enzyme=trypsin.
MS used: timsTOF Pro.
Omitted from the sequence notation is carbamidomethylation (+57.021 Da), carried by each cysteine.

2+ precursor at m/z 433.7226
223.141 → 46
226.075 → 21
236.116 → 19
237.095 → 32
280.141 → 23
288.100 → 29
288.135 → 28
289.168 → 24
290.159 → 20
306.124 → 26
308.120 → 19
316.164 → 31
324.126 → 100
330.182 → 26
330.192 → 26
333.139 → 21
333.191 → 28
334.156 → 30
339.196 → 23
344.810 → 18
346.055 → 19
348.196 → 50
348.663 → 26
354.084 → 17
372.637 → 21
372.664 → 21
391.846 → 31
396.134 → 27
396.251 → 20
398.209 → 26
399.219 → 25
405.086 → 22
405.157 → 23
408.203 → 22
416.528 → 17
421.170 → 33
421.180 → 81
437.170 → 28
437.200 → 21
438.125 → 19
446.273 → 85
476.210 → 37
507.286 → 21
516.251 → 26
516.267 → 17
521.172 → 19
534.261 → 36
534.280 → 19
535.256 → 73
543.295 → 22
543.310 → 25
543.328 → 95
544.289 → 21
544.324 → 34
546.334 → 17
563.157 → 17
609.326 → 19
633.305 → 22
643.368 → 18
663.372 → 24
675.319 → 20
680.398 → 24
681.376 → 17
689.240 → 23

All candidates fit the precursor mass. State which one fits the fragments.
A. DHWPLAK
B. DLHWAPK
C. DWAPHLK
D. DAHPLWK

Choice D, DAHPLWK. Matched b and y ions by option: 0 for A, 0 for B, 0 for C and 7 for D.

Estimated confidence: fairly confident
Annotated peaks:
* 324.126 = b3+
* 543.328 = y4+
* 446.273 = y3+
* 421.180 = b4+
* 534.261 = b5+
* 316.164 = y2-NH3+
* 333.191 = y2+
* 516.251 = b5-H2O+
* 306.124 = b3-H2O+
* 663.372 = y5-NH3+
* 680.398 = y5+
* 534.280 = internal HPLW